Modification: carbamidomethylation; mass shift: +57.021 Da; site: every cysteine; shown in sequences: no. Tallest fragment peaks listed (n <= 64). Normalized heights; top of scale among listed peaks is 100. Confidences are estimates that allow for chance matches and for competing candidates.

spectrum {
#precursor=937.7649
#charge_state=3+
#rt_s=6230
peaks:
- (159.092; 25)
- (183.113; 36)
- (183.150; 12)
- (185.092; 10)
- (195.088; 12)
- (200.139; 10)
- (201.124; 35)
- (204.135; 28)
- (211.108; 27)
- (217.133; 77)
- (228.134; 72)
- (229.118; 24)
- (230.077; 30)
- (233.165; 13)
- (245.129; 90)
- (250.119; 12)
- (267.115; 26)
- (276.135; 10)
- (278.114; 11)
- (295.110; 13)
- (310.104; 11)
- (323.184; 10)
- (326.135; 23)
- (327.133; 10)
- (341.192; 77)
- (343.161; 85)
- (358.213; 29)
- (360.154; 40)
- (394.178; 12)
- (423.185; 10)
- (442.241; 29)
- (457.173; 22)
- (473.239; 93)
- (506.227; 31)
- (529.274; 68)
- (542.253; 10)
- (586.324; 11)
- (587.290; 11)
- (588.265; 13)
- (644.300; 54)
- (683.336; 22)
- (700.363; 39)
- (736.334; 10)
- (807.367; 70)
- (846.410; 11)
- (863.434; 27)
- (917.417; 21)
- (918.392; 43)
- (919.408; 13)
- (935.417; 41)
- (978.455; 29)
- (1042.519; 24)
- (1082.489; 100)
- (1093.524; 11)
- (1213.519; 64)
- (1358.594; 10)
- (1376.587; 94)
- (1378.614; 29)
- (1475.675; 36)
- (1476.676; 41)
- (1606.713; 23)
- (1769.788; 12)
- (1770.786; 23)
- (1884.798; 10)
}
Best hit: INDPFIDLNYMVYMFQYDSTHGK [99%]
Formula: C129H183N29O38S2
Theoretical neutral mass: 2810.2720 Da
Matched intensity: 85%
Bond coverage: 17 of 22
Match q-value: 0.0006
Neutral mass: 2810.273 Da
Cleavage: one end was not made by the enzyme
Fragment assignments: 1082.49: y9, 1376.59: y11, 473.24: internal DPFI, 245.13: internal PF, 343.16: b3, 217.13: internal PF-28, 341.19: y3, 228.13: b2, 807.37: y7, 529.27: y5, 1213.52: y10, 644.30: y6, 918.39: y8-17, 935.42: y8, 1476.68: y12 13C, 360.15: internal DPF, 700.36: b6, 1475.68: y12, 201.12: internal ID-28, 506.23: internal DLNY, 230.08: internal ND, 358.21: internal PFI, 442.24: y4, 204.14: y2, 211.11: b2-17, 267.12: internal YM-28, 1042.52: b9, 229.12: internal ID, 1770.79: y14 13C, 1606.71: y13, 326.14: b3-17, 683.34: b6-17, 917.42: y8-18, 295.11: internal YM, 1769.79: y14, 195.09: internal HG, 394.18: internal YMV, 250.12: internal NY-28, 587.29: b5, 586.32: internal PFIDL, 278.11: internal NY, 423.19: b4-17, 200.14: a2, 323.18: y3-18, 276.14: internal FQ, 1358.59: y11-18

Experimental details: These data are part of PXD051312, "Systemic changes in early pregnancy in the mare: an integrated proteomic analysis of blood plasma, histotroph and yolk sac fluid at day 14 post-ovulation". Origin (species): Equus caballus. Digest: trypsin. The spectra were recorded with HCD fragmentation.